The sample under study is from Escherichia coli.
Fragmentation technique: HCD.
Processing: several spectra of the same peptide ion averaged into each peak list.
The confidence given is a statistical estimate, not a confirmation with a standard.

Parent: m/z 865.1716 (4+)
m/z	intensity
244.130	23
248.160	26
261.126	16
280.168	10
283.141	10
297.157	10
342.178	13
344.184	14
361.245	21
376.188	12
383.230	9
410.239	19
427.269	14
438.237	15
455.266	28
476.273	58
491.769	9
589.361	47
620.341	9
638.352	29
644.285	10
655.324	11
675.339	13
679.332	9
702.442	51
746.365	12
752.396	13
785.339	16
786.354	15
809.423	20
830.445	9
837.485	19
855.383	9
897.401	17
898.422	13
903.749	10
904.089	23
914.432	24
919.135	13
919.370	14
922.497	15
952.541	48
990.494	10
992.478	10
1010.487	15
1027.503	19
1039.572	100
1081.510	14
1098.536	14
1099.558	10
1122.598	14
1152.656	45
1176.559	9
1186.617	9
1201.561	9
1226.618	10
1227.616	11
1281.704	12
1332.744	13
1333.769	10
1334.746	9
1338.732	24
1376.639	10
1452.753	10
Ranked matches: {"GGLNLSNEELAQTFTEWNN(deam)GELSSYLIDITK": 0.60, "GGLNLSNEELAQTFTEWN(deam)NGELSSYLIDITK": 0.35}
Assigned peaks, taking the likeliest candidate:
248.160 → y2
361.245 → y3
476.273 → y4
589.361 → y5
702.442 → y6
952.541 → y8
1039.572 → y9
1152.656 → y10
1281.704 → y11
1338.732 → y12
992.478 → y17^2
342.178 → b4
455.266 → b5
914.432 → b9
1027.503 → b10
1098.536 → b11
1226.618 → b12
438.237 → b5-NH3
897.401 → b9-NH3
1010.487 → b10-NH3
1081.510 → b11-NH3
427.269 → a5
1227.616 → b12+i